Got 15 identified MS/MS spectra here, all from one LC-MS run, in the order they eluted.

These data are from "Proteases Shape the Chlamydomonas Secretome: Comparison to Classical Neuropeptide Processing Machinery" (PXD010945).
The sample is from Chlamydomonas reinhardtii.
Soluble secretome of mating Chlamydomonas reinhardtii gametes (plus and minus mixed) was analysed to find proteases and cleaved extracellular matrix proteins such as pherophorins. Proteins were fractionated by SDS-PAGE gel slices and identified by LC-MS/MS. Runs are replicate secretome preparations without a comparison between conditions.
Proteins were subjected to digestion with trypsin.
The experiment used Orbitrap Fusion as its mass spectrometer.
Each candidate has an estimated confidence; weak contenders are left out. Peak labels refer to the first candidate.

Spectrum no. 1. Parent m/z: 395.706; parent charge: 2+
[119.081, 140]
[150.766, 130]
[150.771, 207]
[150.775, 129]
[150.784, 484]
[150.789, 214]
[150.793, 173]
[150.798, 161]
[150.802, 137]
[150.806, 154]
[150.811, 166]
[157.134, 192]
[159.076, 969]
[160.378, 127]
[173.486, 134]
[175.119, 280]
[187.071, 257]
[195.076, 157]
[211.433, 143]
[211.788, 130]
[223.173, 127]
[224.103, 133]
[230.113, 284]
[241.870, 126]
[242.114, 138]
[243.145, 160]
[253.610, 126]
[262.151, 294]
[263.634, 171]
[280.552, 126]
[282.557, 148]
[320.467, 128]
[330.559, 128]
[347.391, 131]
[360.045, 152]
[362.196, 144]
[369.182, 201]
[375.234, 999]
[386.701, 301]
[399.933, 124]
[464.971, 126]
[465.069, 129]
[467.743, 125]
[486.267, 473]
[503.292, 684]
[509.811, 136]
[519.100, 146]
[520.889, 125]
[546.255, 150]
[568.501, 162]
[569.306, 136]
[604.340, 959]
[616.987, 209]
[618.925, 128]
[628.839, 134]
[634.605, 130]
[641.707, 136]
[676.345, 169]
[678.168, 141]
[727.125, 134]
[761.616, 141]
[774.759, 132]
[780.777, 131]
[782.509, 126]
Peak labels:
| m/z | ion |
|---|---|
| 175.12 | y1 |
| 262.15 | y2 |
| 375.23 | y3 |
| 503.29 | y4 |
| 604.34 | y5 |
| 187.07 | b2 |
| 486.27 | y4-NH3 |
| 243.15 | y4-H2O²⁺ |
| 159.08 | a2 |
| 386.70 | parent-H2O²⁺ |
Proposed sequence: DATQISR - 0.98
Formula: C31H55N11O13
Backbone bonds with an ion: 5 of 6

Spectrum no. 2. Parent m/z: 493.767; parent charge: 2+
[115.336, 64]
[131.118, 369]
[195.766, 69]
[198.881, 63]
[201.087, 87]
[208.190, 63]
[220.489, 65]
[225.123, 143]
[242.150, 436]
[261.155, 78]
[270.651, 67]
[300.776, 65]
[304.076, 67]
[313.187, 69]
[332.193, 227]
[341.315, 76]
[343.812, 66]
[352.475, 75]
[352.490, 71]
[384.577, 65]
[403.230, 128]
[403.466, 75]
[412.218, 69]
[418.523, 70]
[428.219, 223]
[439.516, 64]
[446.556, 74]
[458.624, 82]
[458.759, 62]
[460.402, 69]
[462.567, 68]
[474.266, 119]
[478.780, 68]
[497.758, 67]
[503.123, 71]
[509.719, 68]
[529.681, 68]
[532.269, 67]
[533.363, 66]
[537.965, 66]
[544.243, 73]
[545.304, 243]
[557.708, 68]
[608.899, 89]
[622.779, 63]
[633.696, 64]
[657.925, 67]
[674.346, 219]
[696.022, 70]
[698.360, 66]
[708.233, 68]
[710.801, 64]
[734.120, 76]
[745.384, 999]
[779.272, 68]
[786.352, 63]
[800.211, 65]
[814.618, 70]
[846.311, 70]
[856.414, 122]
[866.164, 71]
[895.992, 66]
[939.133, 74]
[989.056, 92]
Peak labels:
| m/z | ion |
|---|---|
| 261.16 | y3 |
| 332.19 | y4 |
| 403.23 | y5 |
| 474.27 | y6 |
| 545.30 | y7 |
| 674.35 | y8 |
| 745.38 | y9 |
| 242.15 | b2 |
| 313.19 | b3 |
| 856.41 | y10-NH3 |
| 428.22 | y10-H2O²⁺ |
| 225.12 | b2-NH3 |
| 201.09 | internal AE |
Proposed sequence: LQAEAAAAGGK - 0.99
Formula: C41H71N13O15
Backbone bonds with an ion: 7 of 10

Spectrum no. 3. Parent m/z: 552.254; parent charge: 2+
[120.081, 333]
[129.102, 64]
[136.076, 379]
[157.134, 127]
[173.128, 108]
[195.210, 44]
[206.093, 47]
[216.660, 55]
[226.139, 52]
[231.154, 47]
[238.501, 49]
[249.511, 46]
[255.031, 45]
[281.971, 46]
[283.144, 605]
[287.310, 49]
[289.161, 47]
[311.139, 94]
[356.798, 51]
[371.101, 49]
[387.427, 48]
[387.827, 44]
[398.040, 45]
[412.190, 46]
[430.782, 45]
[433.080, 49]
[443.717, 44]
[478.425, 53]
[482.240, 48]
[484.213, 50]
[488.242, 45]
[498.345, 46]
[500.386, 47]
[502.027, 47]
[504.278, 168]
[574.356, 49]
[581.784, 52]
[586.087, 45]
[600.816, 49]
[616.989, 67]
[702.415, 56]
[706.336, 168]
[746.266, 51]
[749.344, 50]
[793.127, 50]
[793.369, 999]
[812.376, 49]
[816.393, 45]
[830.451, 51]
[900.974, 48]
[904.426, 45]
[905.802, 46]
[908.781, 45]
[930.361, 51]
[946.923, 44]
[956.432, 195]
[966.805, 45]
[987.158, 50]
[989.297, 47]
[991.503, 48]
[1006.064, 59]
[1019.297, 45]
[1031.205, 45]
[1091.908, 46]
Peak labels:
| m/z | ion |
|---|---|
| 504.28 | y4 |
| 706.34 | y6 |
| 793.37 | y7 |
| 956.43 | y8 |
| 311.14 | b2 |
| 283.14 | a2 |
| 120.08 | immonium F |
| 136.08 | immonium Y |
Proposed sequence: FYSSDSELR - 0.99
Formula: C48H70N12O18
Backbone bonds with an ion: 4 of 8

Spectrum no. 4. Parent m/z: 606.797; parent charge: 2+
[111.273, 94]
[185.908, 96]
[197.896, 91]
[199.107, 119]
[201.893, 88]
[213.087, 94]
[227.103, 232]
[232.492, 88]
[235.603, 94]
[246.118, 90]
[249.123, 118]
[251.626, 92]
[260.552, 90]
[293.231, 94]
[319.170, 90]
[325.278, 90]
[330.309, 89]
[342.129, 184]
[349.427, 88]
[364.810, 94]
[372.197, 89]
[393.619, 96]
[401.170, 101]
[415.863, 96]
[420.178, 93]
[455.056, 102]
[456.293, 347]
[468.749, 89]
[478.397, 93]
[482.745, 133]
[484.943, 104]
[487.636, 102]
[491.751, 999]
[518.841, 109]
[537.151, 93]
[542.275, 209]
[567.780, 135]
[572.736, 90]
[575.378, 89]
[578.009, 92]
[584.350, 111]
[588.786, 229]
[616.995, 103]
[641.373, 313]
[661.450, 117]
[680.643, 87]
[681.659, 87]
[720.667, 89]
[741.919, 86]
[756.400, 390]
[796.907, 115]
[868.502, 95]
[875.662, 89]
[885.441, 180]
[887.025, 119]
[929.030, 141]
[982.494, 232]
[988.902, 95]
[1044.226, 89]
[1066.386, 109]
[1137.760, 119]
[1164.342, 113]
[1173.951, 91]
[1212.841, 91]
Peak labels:
| m/z | ion |
|---|---|
| 456.29 | y4 |
| 584.35 | y6 |
| 641.37 | y7 |
| 756.40 | y8 |
| 885.44 | y9 |
| 982.49 | y10 |
| 491.75 | y10²⁺ |
| 542.28 | y11²⁺ |
| 482.75 | y10-H2O²⁺ |
| 213.09 | b2-H2O |
| 342.13 | internal PED |
Proposed sequence: (ac)-STPEDGGAPALR - 0.99
Formula: C50H81N15O20
Backbone bonds with an ion: 7 of 11

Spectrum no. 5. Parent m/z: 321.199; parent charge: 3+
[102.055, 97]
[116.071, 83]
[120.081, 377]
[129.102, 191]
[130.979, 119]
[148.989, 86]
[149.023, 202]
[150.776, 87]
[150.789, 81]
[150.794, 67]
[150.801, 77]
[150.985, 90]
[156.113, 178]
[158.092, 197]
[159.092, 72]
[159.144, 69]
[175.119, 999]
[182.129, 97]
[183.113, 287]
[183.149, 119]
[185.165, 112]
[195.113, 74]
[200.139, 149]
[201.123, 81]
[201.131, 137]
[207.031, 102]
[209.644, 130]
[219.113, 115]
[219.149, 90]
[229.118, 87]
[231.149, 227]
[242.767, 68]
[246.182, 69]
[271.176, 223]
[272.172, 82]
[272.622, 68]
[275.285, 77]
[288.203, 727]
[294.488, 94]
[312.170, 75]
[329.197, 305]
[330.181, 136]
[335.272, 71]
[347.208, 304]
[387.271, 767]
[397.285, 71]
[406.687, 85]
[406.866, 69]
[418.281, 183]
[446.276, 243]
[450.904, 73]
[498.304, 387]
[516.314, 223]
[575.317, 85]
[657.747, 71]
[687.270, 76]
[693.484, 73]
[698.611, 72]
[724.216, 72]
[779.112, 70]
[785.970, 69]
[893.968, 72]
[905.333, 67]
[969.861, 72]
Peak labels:
| m/z | ion |
|---|---|
| 175.12 | y1 |
| 288.20 | y2 |
| 387.27 | y3 |
| 516.31 | y4 |
| 200.14 | b2 |
| 347.21 | b3 |
| 446.28 | b4 |
| 575.32 | b5 |
| 158.09 | y1-NH3 |
| 271.18 | y2-NH3 |
| 498.30 | y4-H2O |
| 182.13 | b2-H2O |
| 183.11 | b2-NH3 |
| 329.20 | b3-H2O |
| 330.18 | b3-NH3 |
| 418.28 | a4 |
| 201.12 | internal VE-CO |
| 219.11 | internal AF |
| 229.12 | internal VE |
| 102.06 | immonium E |
| 120.08 | immonium F |
Proposed sequence: KAFVEVLR - 0.99
Formula: C45H76N12O11
Backbone bonds with an ion: 6 of 7

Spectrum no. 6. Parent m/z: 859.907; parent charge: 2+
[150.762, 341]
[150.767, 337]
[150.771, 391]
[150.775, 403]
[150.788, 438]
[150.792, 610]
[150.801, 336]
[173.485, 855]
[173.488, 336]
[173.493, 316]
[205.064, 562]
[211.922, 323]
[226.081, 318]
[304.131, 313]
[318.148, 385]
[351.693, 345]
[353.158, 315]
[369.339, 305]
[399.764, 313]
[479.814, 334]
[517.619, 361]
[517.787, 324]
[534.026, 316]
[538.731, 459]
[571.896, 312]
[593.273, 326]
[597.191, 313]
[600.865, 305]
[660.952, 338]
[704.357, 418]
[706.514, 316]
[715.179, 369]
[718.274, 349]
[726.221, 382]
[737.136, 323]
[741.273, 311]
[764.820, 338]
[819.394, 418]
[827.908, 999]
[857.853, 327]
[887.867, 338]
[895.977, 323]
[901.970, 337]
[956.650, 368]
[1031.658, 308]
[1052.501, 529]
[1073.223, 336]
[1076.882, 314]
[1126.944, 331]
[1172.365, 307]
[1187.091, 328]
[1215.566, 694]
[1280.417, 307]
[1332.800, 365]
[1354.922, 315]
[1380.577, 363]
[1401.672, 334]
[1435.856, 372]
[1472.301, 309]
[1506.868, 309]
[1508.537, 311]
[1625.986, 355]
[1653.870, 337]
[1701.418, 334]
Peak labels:
| m/z | ion |
|---|---|
| 704.36 | y6 |
| 1052.50 | y9 |
| 1215.57 | y10 |
| 1401.67 | y12 |
| 205.06 | b2 |
| 318.15 | b3 |
| 827.91 | parent-CH4SO²⁺ |
Proposed sequence: GM(ox)LSVYNSFNEADKK - 0.90
Formula: C74H115N19O26S
Backbone bonds with an ion: 5 of 14

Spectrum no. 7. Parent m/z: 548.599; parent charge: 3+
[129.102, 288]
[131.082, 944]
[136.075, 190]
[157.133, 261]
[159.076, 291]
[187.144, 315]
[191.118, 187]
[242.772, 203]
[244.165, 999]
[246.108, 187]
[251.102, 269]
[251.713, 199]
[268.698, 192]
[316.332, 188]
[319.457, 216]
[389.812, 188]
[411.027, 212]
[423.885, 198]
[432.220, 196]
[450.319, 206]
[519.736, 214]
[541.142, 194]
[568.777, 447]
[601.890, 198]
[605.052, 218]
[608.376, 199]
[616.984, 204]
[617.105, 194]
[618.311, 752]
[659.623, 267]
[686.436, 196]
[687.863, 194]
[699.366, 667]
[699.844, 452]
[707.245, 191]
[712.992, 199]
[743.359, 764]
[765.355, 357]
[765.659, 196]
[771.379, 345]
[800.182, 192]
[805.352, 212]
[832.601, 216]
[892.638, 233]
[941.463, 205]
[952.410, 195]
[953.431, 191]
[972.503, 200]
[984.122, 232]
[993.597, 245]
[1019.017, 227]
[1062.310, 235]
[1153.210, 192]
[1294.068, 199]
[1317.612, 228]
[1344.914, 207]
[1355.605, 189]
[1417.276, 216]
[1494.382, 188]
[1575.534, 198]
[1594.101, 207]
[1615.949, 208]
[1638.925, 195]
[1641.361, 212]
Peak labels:
| m/z | ion |
|---|---|
| 244.17 | y2 |
| 699.37 | y7 |
| 568.78 | y10²⁺ |
| 618.31 | y11²⁺ |
| 699.84 | y12²⁺ |
| 743.36 | y13²⁺ |
| 159.08 | b2 |
| 246.11 | b3 |
| 129.10 | y1-H2O |
| 131.08 | a2 |
| 136.08 | immonium Y |
Proposed sequence: SASYVNWHPDGSVPK - 0.90
Formula: C74H106N20O23
Backbone bonds with an ion: 6 of 14

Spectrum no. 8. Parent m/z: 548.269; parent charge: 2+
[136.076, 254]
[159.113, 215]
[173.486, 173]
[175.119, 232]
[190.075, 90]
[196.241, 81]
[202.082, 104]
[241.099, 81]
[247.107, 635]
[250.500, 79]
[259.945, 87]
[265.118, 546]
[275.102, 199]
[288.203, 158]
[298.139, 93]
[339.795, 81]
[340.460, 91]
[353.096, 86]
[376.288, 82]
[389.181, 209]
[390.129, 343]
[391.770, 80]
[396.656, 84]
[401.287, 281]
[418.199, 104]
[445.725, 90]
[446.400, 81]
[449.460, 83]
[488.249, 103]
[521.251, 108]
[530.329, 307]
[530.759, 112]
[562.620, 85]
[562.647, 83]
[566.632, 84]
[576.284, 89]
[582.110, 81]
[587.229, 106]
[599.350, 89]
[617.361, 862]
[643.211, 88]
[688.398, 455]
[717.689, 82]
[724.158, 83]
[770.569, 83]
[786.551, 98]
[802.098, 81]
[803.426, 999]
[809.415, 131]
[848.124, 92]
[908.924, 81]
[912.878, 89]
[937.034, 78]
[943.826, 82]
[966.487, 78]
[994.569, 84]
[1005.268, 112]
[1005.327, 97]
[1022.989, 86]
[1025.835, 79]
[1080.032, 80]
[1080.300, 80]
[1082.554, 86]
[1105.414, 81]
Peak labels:
| m/z | ion |
|---|---|
| 175.12 | y1 |
| 288.20 | y2 |
| 401.29 | y3 |
| 530.33 | y4 |
| 617.36 | y5 |
| 688.40 | y6 |
| 803.43 | y7 |
| 966.49 | y8 |
| 599.35 | y5-H2O |
| 275.10 | b2-H2O |
| 390.13 | b3-H2O |
| 265.12 | a2 |
| 136.08 | immonium Y |
Proposed sequence: EYDASELLR - 0.99
Formula: C47H74N12O18
Backbone bonds with an ion: 8 of 8

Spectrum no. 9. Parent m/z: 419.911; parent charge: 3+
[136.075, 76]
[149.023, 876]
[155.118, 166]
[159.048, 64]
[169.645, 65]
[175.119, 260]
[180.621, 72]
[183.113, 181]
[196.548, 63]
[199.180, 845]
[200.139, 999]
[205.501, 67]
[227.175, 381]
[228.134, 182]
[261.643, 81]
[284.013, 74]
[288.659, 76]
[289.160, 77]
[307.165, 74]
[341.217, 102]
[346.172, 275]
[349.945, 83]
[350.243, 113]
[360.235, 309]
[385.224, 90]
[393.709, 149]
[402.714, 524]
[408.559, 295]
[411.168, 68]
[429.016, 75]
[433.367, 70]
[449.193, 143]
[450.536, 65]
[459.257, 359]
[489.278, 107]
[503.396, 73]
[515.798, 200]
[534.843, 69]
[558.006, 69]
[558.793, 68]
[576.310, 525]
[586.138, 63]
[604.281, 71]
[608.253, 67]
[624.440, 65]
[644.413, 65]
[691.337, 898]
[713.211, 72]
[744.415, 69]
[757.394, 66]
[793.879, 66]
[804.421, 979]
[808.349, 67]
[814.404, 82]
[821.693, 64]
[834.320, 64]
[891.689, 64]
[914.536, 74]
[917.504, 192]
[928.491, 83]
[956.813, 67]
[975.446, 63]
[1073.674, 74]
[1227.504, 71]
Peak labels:
| m/z | ion |
|---|---|
| 175.12 | y1 |
| 360.24 | y3 |
| 180.62 | y3²⁺ |
| 489.28 | y4 |
| 576.31 | y5 |
| 288.66 | y5²⁺ |
| 691.34 | y6 |
| 346.17 | y6²⁺ |
| 804.42 | y7 |
| 402.71 | y7²⁺ |
| 917.50 | y8 |
| 459.26 | y8²⁺ |
| 515.80 | y9²⁺ |
| 228.13 | b2 |
| 341.22 | b3 |
| 393.71 | y7-H2O²⁺ |
| 200.14 | a2 |
| 199.18 | internal LL-CO |
| 227.18 | internal LL |
Proposed sequence: NLLLLDSEGKR - 0.99
Formula: C54H96N16O18
Backbone bonds with an ion: 8 of 10

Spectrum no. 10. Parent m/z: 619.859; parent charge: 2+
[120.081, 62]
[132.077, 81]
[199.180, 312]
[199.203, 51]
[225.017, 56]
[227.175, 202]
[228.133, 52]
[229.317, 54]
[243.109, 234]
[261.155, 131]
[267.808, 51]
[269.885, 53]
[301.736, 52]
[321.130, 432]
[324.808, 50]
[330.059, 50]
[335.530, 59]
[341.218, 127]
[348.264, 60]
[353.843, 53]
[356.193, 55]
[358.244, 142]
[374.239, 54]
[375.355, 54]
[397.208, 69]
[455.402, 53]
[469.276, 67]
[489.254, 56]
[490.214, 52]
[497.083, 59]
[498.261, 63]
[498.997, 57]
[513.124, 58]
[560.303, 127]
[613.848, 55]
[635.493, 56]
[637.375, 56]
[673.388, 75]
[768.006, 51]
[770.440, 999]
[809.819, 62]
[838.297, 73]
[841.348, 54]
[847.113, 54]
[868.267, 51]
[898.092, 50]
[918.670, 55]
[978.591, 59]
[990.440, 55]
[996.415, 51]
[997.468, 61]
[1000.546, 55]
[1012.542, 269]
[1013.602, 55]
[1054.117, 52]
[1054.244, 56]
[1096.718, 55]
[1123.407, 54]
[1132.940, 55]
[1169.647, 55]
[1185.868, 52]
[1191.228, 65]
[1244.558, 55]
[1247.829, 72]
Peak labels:
| m/z | ion |
|---|---|
| 261.16 | y3 |
| 374.24 | y4 |
| 560.30 | y6 |
| 673.39 | y7 |
| 770.44 | y8 |
| 1012.54 | y10 |
| 227.18 | b2 |
| 341.22 | b3 |
| 469.28 | b4 |
| 498.26 | y10-NH3²⁺ |
| 199.18 | a2 |
| 228.13 | internal LN |
| 243.11 | internal NQ |
| 356.19 | internal LNQ |
| 397.21 | internal PLAD |
Proposed sequence: ILNQPLADIGGK - 0.99
Formula: C55H95N15O17
Backbone bonds with an ion: 7 of 11

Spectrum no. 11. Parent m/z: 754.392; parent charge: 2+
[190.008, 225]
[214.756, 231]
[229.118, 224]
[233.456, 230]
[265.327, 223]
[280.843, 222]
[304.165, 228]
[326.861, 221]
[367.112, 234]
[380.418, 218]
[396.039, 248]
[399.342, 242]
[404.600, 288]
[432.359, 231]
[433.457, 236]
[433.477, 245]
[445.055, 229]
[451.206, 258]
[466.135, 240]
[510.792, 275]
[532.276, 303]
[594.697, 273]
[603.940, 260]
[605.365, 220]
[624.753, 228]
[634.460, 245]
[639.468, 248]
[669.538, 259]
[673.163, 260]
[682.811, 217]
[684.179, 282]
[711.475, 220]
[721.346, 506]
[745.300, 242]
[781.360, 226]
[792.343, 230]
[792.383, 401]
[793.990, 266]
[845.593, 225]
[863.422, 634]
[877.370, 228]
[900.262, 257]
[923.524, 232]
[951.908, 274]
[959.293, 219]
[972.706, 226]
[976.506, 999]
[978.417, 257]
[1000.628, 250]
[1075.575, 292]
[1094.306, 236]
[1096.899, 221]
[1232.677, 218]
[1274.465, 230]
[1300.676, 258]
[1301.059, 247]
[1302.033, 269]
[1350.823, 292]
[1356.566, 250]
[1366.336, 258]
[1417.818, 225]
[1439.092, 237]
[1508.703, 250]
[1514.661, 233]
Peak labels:
| m/z | ion |
|---|---|
| 721.35 | y7 |
| 792.38 | y8 |
| 863.42 | y9 |
| 976.51 | y10 |
| 1075.58 | y11 |
| 304.17 | b3 |
| 532.28 | b5 |
Proposed sequence: GFVEVLAASQSSANK - 0.90
Formula: C65H106N18O23
Backbone bonds with an ion: 6 of 14

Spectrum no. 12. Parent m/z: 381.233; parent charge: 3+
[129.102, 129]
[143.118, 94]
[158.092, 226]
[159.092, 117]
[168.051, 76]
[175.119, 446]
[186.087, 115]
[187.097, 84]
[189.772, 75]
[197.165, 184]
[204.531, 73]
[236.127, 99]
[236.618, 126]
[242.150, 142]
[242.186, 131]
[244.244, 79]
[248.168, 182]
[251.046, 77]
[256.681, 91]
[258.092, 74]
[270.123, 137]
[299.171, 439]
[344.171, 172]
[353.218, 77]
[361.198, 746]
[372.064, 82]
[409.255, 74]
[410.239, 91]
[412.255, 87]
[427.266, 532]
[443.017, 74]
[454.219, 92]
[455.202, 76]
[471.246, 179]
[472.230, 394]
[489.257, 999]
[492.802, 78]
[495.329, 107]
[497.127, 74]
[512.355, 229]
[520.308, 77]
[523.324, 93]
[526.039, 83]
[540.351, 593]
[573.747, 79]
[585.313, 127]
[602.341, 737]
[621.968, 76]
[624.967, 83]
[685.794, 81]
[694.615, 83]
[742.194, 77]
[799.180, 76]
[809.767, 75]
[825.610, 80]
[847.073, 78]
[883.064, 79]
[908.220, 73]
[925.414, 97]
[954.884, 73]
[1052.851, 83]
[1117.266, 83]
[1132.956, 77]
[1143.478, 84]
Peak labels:
| m/z | ion |
|---|---|
| 175.12 | y1 |
| 361.20 | y2 |
| 489.26 | y3 |
| 602.34 | y4 |
| 242.19 | b2 |
| 427.27 | b4 |
| 540.35 | b5 |
| 158.09 | y1-NH3 |
| 344.17 | y2-NH3 |
| 471.25 | y3-H2O |
| 472.23 | y3-NH3 |
| 236.62 | y3-NH3²⁺ |
| 585.31 | y4-NH3 |
| 353.22 | b3-NH3 |
| 409.26 | b4-H2O |
| 410.24 | b4-NH3 |
| 523.32 | b5-NH3 |
| 512.36 | a5 |
| 186.09 | internal QG |
| 242.15 | internal LQ |
| 299.17 | internal LQG |
| 412.26 | internal LQGI |
| 159.09 | immonium W |
Proposed sequence: KLQGILQWR - 0.99
Formula: C53H88N16O12
Backbone bonds with an ion: 6 of 8

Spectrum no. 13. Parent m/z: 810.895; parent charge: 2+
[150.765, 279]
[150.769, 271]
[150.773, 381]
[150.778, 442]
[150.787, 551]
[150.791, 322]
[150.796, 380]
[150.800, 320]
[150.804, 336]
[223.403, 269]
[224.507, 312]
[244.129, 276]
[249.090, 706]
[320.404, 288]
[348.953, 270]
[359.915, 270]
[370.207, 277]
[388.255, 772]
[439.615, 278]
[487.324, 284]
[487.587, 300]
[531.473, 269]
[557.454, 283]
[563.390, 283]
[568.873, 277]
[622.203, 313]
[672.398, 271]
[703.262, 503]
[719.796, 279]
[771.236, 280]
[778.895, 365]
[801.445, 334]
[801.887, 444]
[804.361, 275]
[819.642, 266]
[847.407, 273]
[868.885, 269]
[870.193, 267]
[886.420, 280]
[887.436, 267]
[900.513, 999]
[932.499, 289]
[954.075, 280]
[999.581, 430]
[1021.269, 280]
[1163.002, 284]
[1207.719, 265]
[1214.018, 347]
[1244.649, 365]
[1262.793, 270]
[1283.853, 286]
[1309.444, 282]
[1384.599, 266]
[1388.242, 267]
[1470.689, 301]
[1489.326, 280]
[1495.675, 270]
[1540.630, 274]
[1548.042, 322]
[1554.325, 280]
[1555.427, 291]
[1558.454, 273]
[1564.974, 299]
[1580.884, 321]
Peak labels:
| m/z | ion |
|---|---|
| 388.26 | y4 |
| 487.32 | y5 |
| 672.40 | y7 |
| 801.45 | y8 |
| 900.51 | y9 |
| 999.58 | y10 |
| 249.09 | b2 |
| 622.20 | b5 |
| 703.26 | b6-H2O |
| 778.90 | parent-CH4SO²⁺ |
| 801.89 | parent-H2O²⁺ |
Proposed sequence: M(ox)TEDEVVENAVAAVK - 0.99
Formula: C67H113N17O27S
Backbone bonds with an ion: 7 of 14

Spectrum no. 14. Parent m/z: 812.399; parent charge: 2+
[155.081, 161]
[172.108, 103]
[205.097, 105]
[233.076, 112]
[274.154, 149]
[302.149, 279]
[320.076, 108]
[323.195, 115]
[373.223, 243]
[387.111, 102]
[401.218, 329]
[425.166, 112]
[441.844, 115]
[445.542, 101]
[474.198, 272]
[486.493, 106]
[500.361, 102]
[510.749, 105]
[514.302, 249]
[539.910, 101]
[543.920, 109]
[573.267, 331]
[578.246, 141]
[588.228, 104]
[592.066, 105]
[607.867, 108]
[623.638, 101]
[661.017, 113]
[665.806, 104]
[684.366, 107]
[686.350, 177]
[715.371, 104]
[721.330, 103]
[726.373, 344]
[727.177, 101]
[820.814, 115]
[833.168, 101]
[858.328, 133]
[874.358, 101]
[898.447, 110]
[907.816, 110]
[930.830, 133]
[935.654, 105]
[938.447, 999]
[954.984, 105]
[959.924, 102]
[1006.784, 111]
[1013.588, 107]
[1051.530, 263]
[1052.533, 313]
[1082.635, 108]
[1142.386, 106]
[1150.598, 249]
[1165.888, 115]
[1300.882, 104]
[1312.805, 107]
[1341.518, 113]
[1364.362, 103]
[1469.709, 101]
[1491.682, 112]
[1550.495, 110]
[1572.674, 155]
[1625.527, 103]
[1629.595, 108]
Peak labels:
| m/z | ion |
|---|---|
| 726.37 | y6 |
| 938.45 | y8 |
| 1051.53 | y9 |
| 1150.60 | y10 |
| 474.20 | b5 |
| 573.27 | b6 |
| 686.35 | b7 |
| 302.15 | internal PGF |
| 401.22 | internal PGFV |
| 514.30 | internal PGFVL |
| 1052.53 | y9 M+1 |
Proposed sequence: GDPGFVLPDETYSVK - 0.90
Formula: C74H110N16O25
Backbone bonds with an ion: 4 of 14

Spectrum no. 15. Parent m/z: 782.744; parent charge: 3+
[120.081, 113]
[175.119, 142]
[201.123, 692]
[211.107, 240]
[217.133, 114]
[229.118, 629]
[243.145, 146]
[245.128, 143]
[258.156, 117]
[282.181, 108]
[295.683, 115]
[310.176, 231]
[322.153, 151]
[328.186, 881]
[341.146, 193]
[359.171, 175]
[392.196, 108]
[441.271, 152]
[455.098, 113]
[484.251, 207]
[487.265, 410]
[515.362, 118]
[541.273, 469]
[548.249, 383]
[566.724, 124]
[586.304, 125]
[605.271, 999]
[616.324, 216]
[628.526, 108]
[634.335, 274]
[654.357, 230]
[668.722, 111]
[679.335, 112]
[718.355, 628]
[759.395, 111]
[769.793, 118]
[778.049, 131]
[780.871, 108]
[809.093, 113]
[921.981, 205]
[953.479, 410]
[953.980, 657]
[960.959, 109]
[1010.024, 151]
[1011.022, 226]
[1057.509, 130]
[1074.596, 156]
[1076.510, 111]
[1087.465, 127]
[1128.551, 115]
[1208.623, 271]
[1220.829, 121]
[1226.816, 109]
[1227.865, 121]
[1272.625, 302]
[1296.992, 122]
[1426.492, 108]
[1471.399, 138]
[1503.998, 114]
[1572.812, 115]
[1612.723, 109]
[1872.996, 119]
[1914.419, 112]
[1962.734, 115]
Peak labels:
| m/z | ion |
|---|---|
| 175.12 | y1 |
| 322.15 | y2 |
| 548.25 | y4 |
| 605.27 | y5 |
| 718.36 | y6 |
| 1272.63 | y12 |
| 953.48 | y17²⁺ |
| 1010.02 | y18²⁺ |
| 229.12 | b2 |
| 328.19 | b3 |
| 441.27 | b4 |
| 1074.60 | b9 |
| 258.16 | y2-CH4SO |
| 484.25 | y4-CH4SO |
| 541.27 | y5-CH4SO |
| 654.36 | y6-CH4SO |
| 1208.62 | y12-CH4SO |
| 211.11 | b2-H2O |
| 310.18 | b3-H2O |
| 201.12 | a2 |
| 217.13 | internal PF-CO |
| 243.15 | internal NK |
| 245.13 | internal PF |
| 341.15 | internal PGAD |
| 359.17 | internal PFN |
| 487.27 | internal PFNK |
| 634.34 | internal PFNKF |
| 120.08 | immonium F |
| 953.98 | y17²⁺ M+1 |
Proposed sequence: EVVLPFNKFPGADTLLGPEM(ox)R - 0.90
Formula: C107H168N26O31S
Backbone bonds with an ion: 9 of 20